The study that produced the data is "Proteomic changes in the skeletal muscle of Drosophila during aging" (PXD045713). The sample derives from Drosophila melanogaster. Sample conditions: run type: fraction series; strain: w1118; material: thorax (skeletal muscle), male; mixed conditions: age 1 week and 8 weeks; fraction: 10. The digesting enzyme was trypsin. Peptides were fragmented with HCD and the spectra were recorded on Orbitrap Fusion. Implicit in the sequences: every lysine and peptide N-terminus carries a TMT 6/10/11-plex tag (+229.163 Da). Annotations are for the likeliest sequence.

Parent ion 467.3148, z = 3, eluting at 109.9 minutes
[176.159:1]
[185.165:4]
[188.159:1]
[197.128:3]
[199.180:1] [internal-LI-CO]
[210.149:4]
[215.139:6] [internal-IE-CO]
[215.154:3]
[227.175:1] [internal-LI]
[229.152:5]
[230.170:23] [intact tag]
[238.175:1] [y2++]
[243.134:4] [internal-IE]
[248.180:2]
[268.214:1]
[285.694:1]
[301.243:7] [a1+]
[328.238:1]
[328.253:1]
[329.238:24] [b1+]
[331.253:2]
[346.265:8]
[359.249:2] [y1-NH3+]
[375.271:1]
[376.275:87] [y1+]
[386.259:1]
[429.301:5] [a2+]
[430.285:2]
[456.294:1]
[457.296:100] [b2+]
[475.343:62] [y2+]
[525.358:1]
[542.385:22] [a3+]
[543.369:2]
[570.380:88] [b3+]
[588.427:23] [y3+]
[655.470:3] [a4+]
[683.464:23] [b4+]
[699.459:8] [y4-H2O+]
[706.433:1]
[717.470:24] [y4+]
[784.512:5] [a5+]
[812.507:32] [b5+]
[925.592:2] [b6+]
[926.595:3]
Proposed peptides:
1. VQLIELVK [99%]
Molecular formula: C60[13C]8H120N12[15N]2O16
Mass error: +0.7 ppm
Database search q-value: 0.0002
Species: Drosophila melanogaster
Precursor neutral mass: 1398.923 Da